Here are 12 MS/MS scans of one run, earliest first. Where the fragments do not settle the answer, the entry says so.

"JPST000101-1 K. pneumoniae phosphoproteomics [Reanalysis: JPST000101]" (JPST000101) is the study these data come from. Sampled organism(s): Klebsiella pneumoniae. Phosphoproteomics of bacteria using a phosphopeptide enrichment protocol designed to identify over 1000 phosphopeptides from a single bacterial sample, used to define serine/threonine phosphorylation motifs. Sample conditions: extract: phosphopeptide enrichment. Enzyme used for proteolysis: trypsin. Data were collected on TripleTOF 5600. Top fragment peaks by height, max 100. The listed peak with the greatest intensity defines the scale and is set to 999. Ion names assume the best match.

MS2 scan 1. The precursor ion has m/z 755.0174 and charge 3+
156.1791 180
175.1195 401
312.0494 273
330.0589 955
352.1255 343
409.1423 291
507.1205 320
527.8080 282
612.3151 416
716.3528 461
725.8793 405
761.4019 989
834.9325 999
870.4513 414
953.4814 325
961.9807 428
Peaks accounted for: {"175.1195": "y1", "953.4814": "y9", "612.3151": "y11^2+", "725.8793": "y13^2+", "761.4019": "y14^2+", "834.9325": "y15^2+", "870.4513": "y16^2+", "961.9807": "y19-H3PO4^2+", "507.1205": "b5-NH3"}
What it could be:
- QNS[Phospho]GGAFANINRPVSGATHER	90%
Elemental formula: C90H144N33O34P; Monoisotopic mass: 2262.0291 Da; Precursor error: +0.6 ppm

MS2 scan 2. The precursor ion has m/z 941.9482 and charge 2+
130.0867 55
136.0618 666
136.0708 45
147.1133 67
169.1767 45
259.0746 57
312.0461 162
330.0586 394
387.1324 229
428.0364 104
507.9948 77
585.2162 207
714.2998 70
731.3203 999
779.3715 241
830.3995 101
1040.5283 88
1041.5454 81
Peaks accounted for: {"147.1133": "y1", "731.3203": "y6", "830.3995": "y7", "1040.5283": "y9", "259.0746": "b2", "387.1324": "b3", "130.0867": "y1-NH3", "714.2998": "y6-NH3", "779.3715": "b8-CH4SO", "585.2162": "internal PEEND"}
What it could be:
- [Gln->pyro-Glu]-QM[Oxidation]QVGGKDPLVPEENDK	90%
Elemental formula: C79H127N21O30S; Monoisotopic mass: 1881.8778 Da; Precursor error: +2.1 ppm; Protein: DNA-directed RNA polymerase subunit omega (rpoZ, A6TFP8)

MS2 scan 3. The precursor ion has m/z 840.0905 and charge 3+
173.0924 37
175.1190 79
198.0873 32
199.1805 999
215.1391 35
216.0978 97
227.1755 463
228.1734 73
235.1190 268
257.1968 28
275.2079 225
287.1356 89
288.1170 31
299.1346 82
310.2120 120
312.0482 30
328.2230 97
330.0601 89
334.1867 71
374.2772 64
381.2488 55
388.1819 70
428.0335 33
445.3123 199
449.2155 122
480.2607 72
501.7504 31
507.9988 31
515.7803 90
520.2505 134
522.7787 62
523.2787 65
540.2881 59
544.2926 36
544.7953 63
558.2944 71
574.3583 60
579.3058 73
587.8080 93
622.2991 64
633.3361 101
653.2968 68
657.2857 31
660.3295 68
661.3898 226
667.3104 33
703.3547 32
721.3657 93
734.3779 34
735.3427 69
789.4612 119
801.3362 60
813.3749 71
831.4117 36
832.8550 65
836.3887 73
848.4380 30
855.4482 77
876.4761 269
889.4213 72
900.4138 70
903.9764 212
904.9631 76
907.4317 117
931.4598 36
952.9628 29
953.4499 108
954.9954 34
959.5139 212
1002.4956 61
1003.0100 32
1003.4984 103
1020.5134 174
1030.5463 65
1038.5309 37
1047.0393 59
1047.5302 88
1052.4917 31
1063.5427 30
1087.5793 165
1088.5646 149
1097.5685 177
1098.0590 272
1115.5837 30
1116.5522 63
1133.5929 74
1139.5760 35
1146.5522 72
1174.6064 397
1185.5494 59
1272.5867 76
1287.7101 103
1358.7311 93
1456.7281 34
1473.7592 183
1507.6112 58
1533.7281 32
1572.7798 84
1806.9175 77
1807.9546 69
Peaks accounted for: {"275.2079": "y2", "374.2772": "y3", "445.3123": "y4", "574.3583": "y5", "661.3898": "y6", "789.4612": "y7", "876.4761": "y8", "1185.5494": "y11", "1272.5867": "y12", "1456.7281": "y14", "952.9628": "y18^2+", "1003.4984": "y19^2+", "1146.5522": "y22^2+", "227.1755": "b2", "328.2230": "b3", "1133.5929": "b11", "257.1968": "y2-H2O", "959.5139": "y9-H3PO4", "480.2607": "y9-H3PO4^2+", "520.2505": "y9-H2O^2+", "1030.5463": "y10-H3PO4", "515.7803": "y10-H3PO4^2+", "1087.5793": "y11-H3PO4", "544.2926": "y11-H3PO4^2+", "1174.6064": "y12-H3PO4", "587.8080": "y12-H3PO4^2+", "1287.7101": "y13-H3PO4", "1358.7311": "y14-H3PO4", "1473.7592": "y15-H3PO4", "855.4482": "y17-H3PO4^2+", "1806.9175": "y18-H3PO4", "903.9764": "y18-H3PO4^2+", "1047.0393": "y21-H3PO4^2+", "1097.5685": "y22-H3PO4^2+", "310.2120": "b3-H2O", "381.2488": "b4-H2O", "522.7787": "b10-H2O^2+", "523.2787": "b10-NH3^2+", "1115.5837": "b11-H2O", "1116.5522": "b11-NH3", "558.2944": "b11-H2O^2+", "813.3749": "b16-NH3^2+", "199.1805": "a2", "173.0924": "internal TA", "198.0873": "internal NT-H2O", "215.1391": "internal LT", "216.0978": "internal NT", "228.1734": "internal VK", "235.1190": "internal PH", "287.1356": "internal TAN", "334.1867": "internal PHV", "388.1819": "internal TANT", "449.2155": "internal PHVD", "633.3361": "internal PHVDAI"}
What it could be:
- ILTANTPHVDAISGAT[Phospho]SQSEAVKK	90%
- ILTANTPHVDAISGATS[Phospho]QSEAVKK	5%
Elemental formula: C104H177N30O40P; Monoisotopic mass: 2517.2476 Da; Precursor error: +0.8 ppm

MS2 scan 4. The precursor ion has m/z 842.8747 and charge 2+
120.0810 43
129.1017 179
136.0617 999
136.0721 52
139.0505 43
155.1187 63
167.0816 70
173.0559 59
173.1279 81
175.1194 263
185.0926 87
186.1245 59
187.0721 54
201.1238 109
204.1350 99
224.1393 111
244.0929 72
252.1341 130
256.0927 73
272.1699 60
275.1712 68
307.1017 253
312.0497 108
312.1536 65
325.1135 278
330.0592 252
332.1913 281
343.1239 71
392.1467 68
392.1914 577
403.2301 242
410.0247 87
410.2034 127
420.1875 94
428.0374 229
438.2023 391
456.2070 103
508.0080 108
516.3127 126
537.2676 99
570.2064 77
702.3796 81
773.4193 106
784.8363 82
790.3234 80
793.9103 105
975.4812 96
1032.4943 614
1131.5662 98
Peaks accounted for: {"204.1350": "y2", "275.1712": "y3", "332.1913": "y4", "403.2301": "y5", "516.3127": "y6", "702.3796": "y8", "773.4193": "y9", "975.4812": "y11", "1032.4943": "y12", "1131.5662": "y13", "187.0721": "b2", "129.1017": "y1-H2O", "186.1245": "y2-H2O", "256.0927": "b3-H2O", "343.1239": "b4-H3PO4", "456.2070": "b5-H3PO4", "244.0929": "internal DAG"}
What it could be:
- EGSS[Phospho]LVGSDAGELAGAGK	60%
- EGS[Phospho]SLVGSDAGELAGAGK	40%

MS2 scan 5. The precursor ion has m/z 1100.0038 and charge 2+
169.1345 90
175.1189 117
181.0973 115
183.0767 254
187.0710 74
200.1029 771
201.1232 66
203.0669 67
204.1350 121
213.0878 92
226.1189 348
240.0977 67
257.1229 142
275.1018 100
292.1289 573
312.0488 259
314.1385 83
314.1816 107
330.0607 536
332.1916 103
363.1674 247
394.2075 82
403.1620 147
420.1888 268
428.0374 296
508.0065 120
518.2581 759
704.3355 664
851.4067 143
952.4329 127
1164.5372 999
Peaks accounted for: {"204.1350": "y2", "332.1916": "y3", "518.2581": "y5", "704.3355": "y6", "851.4067": "y7", "1164.5372": "y10", "200.1029": "b2", "363.1674": "b3", "314.1816": "y3-H2O", "183.0767": "b2-NH3", "187.0710": "internal GE", "201.1232": "internal SI", "213.0878": "internal DP", "257.1229": "internal QQ", "292.1289": "internal QY", "420.1888": "internal QYQ"}
What it could be:
- AQYQQSITDPDTFWGEQGK	90%
Elemental formula: C97H139N25O34; Monoisotopic mass: 2197.9916 Da; Precursor error: +0.6 ppm

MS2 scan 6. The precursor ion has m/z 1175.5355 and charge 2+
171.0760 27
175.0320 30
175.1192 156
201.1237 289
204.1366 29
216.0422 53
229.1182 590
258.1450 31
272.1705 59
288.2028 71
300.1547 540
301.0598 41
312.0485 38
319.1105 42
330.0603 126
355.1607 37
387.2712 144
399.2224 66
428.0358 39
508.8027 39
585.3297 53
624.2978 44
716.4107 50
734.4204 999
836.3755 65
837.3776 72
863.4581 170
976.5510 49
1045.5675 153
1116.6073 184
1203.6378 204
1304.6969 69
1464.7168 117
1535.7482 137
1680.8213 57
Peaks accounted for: {"175.1192": "y1", "288.2028": "y2", "387.2712": "y3", "734.4204": "y6", "863.4581": "y7", "976.5510": "y8", "229.1182": "b2", "300.1547": "b3", "399.2224": "b4", "716.4107": "y6-H2O", "1045.5675": "y9-H3PO4", "1116.6073": "y10-H3PO4", "1203.6378": "y11-H3PO4", "1304.6969": "y12-H3PO4", "1464.7168": "y13-H3PO4", "1535.7482": "y14-H3PO4", "201.1237": "a2", "258.1450": "internal AVS"}
What it could be:
- DLAVSSGSAC[Carbamidomethyl]TSAS[Phospho]LEPSYVLR	98%
Elemental formula: C95H157N26O39PS; Monoisotopic mass: 2349.0560 Da; Precursor error: +0.2 ppm; Protein: Cysteine desulfurase IscS (iscS, A6TCF1)

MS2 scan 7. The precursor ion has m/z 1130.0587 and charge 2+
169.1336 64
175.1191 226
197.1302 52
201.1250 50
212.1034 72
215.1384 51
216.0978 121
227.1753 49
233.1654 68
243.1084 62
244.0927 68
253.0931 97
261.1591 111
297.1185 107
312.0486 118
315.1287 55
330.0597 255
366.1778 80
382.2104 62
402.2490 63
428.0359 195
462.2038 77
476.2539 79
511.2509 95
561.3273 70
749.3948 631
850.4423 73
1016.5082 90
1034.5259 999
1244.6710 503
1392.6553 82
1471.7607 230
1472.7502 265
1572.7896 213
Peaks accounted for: {"175.1191": "y1", "402.2490": "y3", "749.3948": "y6", "850.4423": "y7", "1034.5259": "y9", "1244.6710": "y11", "261.1591": "b2", "476.2539": "b4", "1016.5082": "y9-H2O", "1471.7607": "y14-H3PO4", "1572.7896": "y15-H3PO4", "1392.6553": "b13-NH3", "233.1654": "a2", "197.1302": "internal LT-H2O", "215.1384": "internal LT", "216.0978": "internal SQ"}
What it could be:
- LFSQLTGST[Phospho]PLPSTPSYNIR	65%
- LFSQLTGS[Phospho]TPLPSTPSYNIR	30%
Protein: Hsp20 family protein (FME62_10195, A0A9Q7DCB0)

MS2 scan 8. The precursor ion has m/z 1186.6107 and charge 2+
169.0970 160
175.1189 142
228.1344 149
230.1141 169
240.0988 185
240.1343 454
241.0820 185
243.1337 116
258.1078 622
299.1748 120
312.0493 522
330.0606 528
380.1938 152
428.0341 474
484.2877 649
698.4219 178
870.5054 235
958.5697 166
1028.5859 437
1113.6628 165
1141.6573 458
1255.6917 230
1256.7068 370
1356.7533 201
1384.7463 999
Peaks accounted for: {"484.2877": "b4", "698.4219": "b6", "870.5054": "b8", "1141.6573": "b11", "1255.6917": "b12", "1384.7463": "b13", "258.1078": "y2-H2O", "1113.6628": "a11", "1356.7533": "a13", "169.0970": "internal PA", "228.1344": "internal LN", "230.1141": "internal ASA", "240.1343": "internal PAA", "243.1337": "internal LE"}
What it could be:
- RIVDTLTASALNEPAAMSAALEQ	90%
Elemental formula: C100H170N28O36S; Monoisotopic mass: 2371.2053 Da; Precursor error: +0.6 ppm

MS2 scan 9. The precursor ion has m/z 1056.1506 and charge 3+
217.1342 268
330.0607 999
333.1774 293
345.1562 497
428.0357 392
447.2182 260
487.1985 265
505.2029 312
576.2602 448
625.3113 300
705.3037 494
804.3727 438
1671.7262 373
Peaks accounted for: {"333.1774": "y3", "447.2182": "y4", "576.2602": "y5", "705.3037": "y6", "804.3727": "y7", "1671.7262": "y16"}
What it could be:
- AFGGGADFVMLGGMLAGHEESGGTIVEENGEK	60%
- anything else	40%

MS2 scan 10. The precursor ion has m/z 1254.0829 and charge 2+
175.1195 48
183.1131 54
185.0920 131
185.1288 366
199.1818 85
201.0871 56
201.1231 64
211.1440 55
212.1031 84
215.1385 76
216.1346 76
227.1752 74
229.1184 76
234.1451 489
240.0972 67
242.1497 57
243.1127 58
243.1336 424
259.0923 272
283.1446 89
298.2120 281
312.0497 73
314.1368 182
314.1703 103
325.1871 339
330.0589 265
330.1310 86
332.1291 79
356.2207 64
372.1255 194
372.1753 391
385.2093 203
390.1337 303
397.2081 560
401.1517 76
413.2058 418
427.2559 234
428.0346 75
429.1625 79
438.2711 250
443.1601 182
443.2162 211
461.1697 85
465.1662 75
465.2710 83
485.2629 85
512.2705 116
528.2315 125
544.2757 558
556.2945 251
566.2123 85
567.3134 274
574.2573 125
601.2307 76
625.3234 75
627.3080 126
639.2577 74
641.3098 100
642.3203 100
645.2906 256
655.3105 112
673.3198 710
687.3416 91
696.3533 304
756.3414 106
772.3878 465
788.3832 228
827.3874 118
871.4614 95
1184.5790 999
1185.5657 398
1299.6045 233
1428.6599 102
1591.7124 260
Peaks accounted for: {"234.1451": "y2", "397.2081": "y3", "544.2757": "y4", "673.3198": "y5", "772.3878": "y6", "871.4614": "y7", "1184.5790": "y10", "1299.6045": "y11", "1428.6599": "y12", "1591.7124": "y13", "185.1288": "b2", "298.2120": "b3", "427.2559": "b4", "556.2945": "b5", "687.3416": "b6", "216.1346": "y2-H2O", "655.3105": "y5-H2O", "641.3098": "y11-H2O^2+", "827.3874": "b8-H2O", "185.0920": "internal PS", "199.1818": "internal LI-CO", "201.1231": "internal EV-CO", "215.1385": "internal IE-CO", "227.1752": "internal LI", "229.1184": "internal EV", "243.1336": "internal IE", "259.0923": "internal EE", "314.1368": "internal PSE", "332.1291": "internal EMA", "356.2207": "internal LIE", "372.1255": "internal EEM-H2O", "372.1753": "internal IEE", "390.1337": "internal EEM", "413.2058": "internal PSEV", "429.1625": "internal EDPS", "461.1697": "internal EEMA", "485.2629": "internal LIEE", "512.2705": "internal PSEVV"}
What it could be:
- ALIEEMASAYEDPSEVVEFYSK	99%
Elemental formula: C112H167N23O40S; Monoisotopic mass: 2506.1461 Da; Precursor error: +2.0 ppm; Protein: Trigger factor (tig, A6T5H9)

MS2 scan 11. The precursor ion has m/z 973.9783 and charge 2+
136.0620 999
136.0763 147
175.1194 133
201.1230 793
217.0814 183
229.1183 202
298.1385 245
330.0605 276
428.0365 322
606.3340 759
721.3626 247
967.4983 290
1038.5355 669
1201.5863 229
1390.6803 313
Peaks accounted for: {"175.1194": "y1", "606.3340": "y5", "721.3626": "y6", "967.4983": "y8", "1038.5355": "y9", "229.1183": "b2", "298.1385": "b3-H2O", "201.1230": "a2", "217.0814": "internal SE", "136.0763": "imm(Y)"}
What it could be:
- DLSELSTYAFVDNVAFR	90%
Elemental formula: C88H131N21O29; Monoisotopic mass: 1945.9422 Da; Precursor error: -0.1 ppm

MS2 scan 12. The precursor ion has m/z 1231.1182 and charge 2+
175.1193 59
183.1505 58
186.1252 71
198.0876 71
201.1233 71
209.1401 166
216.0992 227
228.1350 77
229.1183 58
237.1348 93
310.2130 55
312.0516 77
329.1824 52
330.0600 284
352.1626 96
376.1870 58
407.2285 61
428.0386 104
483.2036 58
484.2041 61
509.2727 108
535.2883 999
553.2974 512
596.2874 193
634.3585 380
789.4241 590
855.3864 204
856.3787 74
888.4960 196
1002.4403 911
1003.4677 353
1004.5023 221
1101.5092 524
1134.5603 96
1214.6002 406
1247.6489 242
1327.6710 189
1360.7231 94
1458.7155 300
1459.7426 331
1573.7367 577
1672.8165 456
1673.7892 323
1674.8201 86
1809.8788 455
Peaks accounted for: {"1002.4403": "y8", "1101.5092": "y9", "1214.6002": "y10", "1327.6710": "y11", "1458.7155": "y12", "1573.7367": "y13", "1672.8165": "y14", "1809.8788": "y15", "553.2974": "b5", "789.4241": "b7", "888.4960": "b8", "1134.5603": "b10", "1247.6489": "b11", "1360.7231": "b12", "535.2883": "b5-H2O", "634.3585": "b6-H2O", "310.2130": "a3", "198.0876": "internal NT-H2O", "201.1233": "internal TV", "209.1401": "internal VH-CO", "216.0992": "internal NT", "228.1350": "internal IN", "237.1348": "internal VH", "329.1824": "internal INT", "352.1626": "internal HVD", "483.2036": "internal HVDM"}
What it could be:
- [Gln->pyro-Glu]-QLINTVHVDMLIVPLRDEEDE	90%
Elemental formula: C107H173N27O37S; Monoisotopic mass: 2460.2206 Da; Precursor error: +0.5 ppm; Protein: Universal stress protein (uspA, A0A927HTI4)